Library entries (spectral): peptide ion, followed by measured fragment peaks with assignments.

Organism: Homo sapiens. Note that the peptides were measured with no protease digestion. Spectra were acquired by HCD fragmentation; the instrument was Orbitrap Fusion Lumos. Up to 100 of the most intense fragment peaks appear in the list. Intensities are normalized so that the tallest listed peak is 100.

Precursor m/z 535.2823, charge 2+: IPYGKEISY
110.071 1
120.081 3
129.102 7
136.076 12 <Imm-Y>
149.044 2
165.055 4
166.086 1
173.129 2 <internal-IS-CO>
182.081 14 <y1>
183.149 8 <a2>
186.123 2 <internal-GK>
201.123 2 <internal-IS>
211.144 7 <b2>
223.107 2
233.128 11 <internal-PY-CO>
249.098 1
251.102 1 <y2-H2O>
261.124 6 <internal-PY>
269.113 14 <y2>
281.051 4
293.113 1
299.062 11
318.144 1 <internal-PYG>
330.689 2
344.687 1 <b6^2>
349.186 1 <internal-YGK>
359.028 2
365.201 2
374.205 7 <b3>
379.198 3
388.203 3
397.209 3
406.749 1
415.037 6
428.250 3 <internal-GKEI>
430.748 2
446.240 5 <internal-PYGK>
455.737 2
469.736 3 <y8-H2O^2>
470.828 1
478.231 5 <internal-YGKE>
478.740 100 <y8^2>
482.198 1
499.320 1
503.108 2
506.332 18
515.284 1
517.358 1
557.271 2
559.326 1 <b5>
563.320 1
575.282 6 <internal-PYGKE>
591.314 10
633.313 1
639.337 2 <y5>
660.377 1 <a6>
661.309 1
670.357 2 <b6-H2O>
678.346 5 <y6-H2O>
688.367 15 <b6>
696.357 23 <y6>
754.326 1
757.384 3
758.397 1
775.399 9
795.471 2
801.452 4 <b7>
803.504 1
841.412 2 <y7-H2O>
859.420 31 <y7>
888.481 3 <b8>
906.492 1
938.464 2 <y8-H2O>
956.473 26 <y8>
968.519 1
Conf.: 99%